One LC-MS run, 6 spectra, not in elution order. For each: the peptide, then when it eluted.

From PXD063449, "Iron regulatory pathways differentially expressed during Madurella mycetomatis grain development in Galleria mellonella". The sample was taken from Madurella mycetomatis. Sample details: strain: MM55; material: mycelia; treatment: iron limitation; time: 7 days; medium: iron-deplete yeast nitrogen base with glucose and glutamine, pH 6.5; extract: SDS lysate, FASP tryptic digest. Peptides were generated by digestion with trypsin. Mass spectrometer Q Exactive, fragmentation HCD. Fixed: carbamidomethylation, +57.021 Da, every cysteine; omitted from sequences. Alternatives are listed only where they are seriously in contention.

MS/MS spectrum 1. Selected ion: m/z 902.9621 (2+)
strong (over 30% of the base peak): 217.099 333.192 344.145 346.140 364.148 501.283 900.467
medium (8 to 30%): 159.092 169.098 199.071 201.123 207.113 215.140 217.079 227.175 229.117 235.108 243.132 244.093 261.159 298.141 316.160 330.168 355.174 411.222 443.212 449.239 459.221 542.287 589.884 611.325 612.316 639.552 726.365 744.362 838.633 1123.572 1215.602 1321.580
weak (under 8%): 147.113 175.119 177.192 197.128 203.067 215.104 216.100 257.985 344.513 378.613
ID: FSEILDSIGVDQPAWK (99%)
Assignments: {"147.11": "y1+", "159.09": "imm W", "169.10": "int. PA", "201.12": "int. SI", "203.07": "int. DS", "207.11": "a2+", "215.10": "int. VD", "215.14": "int. EI-CO", "217.10": "b2-H2O+", "227.18": "int. IL", "229.12": "int. LD", "235.11": "b2+", "243.13": "int. EI", "244.09": "int. DQ", "330.17": "int. SEI", "333.19": "y2+", "346.14": "b3-H2O+", "355.17": "int. PAW", "364.15": "b3+", "459.22": "b4-H2O+", "501.28": "y4+", "612.32": "y5-NH3+", "726.37": "y6-H2O+", "744.36": "y6+", "900.47": "y8+", "1215.60": "y11+"}
RT: 72.4 min

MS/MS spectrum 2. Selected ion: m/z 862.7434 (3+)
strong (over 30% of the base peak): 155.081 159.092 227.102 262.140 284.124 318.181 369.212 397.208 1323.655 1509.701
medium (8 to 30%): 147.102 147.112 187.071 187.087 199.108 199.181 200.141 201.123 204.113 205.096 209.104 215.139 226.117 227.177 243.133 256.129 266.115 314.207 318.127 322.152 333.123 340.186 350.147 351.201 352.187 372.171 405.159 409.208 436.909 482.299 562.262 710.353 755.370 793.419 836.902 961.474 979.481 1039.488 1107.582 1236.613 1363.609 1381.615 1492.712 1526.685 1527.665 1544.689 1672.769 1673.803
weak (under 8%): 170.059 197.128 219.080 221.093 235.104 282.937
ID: GPELLSM[Oxidation]WFGESESNIRDIFDK (90%); GPELLSMW[Oxidation]FGESESNIRDIFDK (10%)
Too few site-determining ions to place the modification firmly.
Assignments, taking the likeliest candidate: {"147.11": "y1+", "155.08": "b2+", "159.09": "imm W", "187.07": "int. GE", "199.11": "int. PE-CO", "199.18": "int. LL-CO", "201.12": "int. LS", "205.10": "int. FG", "215.14": "int. EL-CO", "227.10": "int. PE", "227.18": "int. LL", "243.13": "int. EL", "256.13": "a3+", "262.14": "y2+", "266.12": "b3-H2O+", "284.12": "b3+", "314.21": "int. LLS", "340.19": "int. PEL", "369.21": "a4+", "397.21": "b4+", "409.21": "y3+", "793.42": "y6+", "1107.58": "y9+", "1236.61": "y10+", "1323.66": "y11+"}
RT: 92.3 min

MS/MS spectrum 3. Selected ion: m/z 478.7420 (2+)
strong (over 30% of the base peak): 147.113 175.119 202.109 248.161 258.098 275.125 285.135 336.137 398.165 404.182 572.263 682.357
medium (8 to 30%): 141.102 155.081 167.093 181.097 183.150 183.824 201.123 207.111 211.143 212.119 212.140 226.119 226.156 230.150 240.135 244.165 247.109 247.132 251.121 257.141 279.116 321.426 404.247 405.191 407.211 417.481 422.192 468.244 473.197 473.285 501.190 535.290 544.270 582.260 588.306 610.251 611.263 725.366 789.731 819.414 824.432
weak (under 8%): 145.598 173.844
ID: HHFMGVTK (99%)
Assignments: {"147.11": "y1+", "230.15": "y2-H2O+", "247.13": "a2+", "248.16": "y2+", "275.13": "b2+", "336.14": "int. FMG", "404.18": "b3-H2O+", "404.25": "y4+", "422.19": "b3+", "473.20": "int. HFMG", "535.29": "y5+", "582.26": "a5+", "610.25": "b5+", "682.36": "y6+", "819.41": "y7+"}
RT: 18.9 min

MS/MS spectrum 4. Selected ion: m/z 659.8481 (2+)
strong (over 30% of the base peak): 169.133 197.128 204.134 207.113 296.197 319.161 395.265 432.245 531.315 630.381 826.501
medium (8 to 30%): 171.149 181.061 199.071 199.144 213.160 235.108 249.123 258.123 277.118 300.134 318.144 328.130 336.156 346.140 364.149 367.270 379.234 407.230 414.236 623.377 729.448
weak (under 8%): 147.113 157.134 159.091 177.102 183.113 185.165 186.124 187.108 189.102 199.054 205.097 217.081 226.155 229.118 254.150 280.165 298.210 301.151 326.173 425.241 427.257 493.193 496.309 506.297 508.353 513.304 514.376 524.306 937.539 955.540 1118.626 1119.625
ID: [Acetyl]-SSFEPVVVIDGK (99%)
Assignments: {"147.11": "y1+", "186.12": "y2-H2O+", "187.11": "y2-NH3+", "199.07": "b2-H2O+", "204.13": "y2+", "217.08": "b2+", "296.20": "int. PVV", "298.21": "int. VVV", "301.15": "y3-H2O+", "319.16": "y3+", "326.17": "int. EPV", "336.16": "a3+", "346.14": "b3-H2O+", "364.15": "b3+", "395.27": "int. PVVV", "414.24": "y4-H2O+", "425.24": "int. EPVV", "427.26": "int. VVID", "432.25": "y4+", "493.19": "b4+", "508.35": "int. PVVVI", "513.30": "y5-H2O+", "531.32": "y5+", "623.38": "int. PVVVID", "630.38": "y6+", "729.45": "y7+", "826.50": "y8+", "937.54": "y9-H2O+", "955.54": "y9+"}
RT: 72.7 min

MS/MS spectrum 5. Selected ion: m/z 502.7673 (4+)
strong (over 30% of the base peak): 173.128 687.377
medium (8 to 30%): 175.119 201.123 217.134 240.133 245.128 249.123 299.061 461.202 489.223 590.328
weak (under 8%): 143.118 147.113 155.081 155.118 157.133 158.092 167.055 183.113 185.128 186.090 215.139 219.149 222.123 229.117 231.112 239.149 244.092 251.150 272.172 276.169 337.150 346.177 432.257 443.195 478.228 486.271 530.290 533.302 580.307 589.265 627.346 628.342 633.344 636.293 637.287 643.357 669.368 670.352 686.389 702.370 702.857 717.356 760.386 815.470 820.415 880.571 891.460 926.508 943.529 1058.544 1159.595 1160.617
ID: TVEFKPFTDQKPGTSGLR (99%)
Assignments: {"155.08": "int. PG", "158.09": "y1-NH3+", "173.13": "a2+", "175.12": "y1+", "183.11": "b2-H2O+", "201.12": "b2+", "217.13": "int. PF-CO", "229.12": "int. VE", "231.11": "int. FT-H2O", "244.09": "int. DQ", "245.13": "int. PF", "249.12": "int. FT", "276.17": "int. FK", "346.18": "int. PFT", "432.26": "y4+", "461.20": "int. PFTD", "533.30": "y5+", "580.31": "y11++", "589.27": "int. PFTDQ", "590.33": "y6+", "669.37": "y7-H2O+", "670.35": "y7-NH3+", "687.38": "y7+", "717.36": "int. PFTDQK", "815.47": "y8+", "926.51": "y9-NH3+", "943.53": "y9+", "1058.54": "y10+", "1159.60": "y11+"}
RT: 32.2 min

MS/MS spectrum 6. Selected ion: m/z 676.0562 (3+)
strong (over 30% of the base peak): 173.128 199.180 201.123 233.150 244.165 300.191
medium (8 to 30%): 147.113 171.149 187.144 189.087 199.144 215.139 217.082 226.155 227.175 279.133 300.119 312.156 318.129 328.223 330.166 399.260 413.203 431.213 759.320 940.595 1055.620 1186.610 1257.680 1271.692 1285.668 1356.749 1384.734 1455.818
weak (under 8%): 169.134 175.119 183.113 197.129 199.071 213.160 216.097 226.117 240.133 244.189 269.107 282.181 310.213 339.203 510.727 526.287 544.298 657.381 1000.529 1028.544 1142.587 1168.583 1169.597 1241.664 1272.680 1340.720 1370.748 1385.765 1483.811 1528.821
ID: TVVVVGTVTDDNRLLTVPK (99%)
Assignments: {"147.11": "y1+", "173.13": "a2+", "183.11": "b2-H2O+", "201.12": "b2+", "226.16": "y2-H2O+", "244.17": "y2+", "282.18": "b3-H2O+", "300.19": "b3+", "310.21": "int. LLT-H2O", "328.22": "int. LLT", "399.26": "b4+", "940.60": "y8+", "1055.62": "y9+", "1271.69": "y11+", "1528.82": "y14+"}
RT: 52.0 min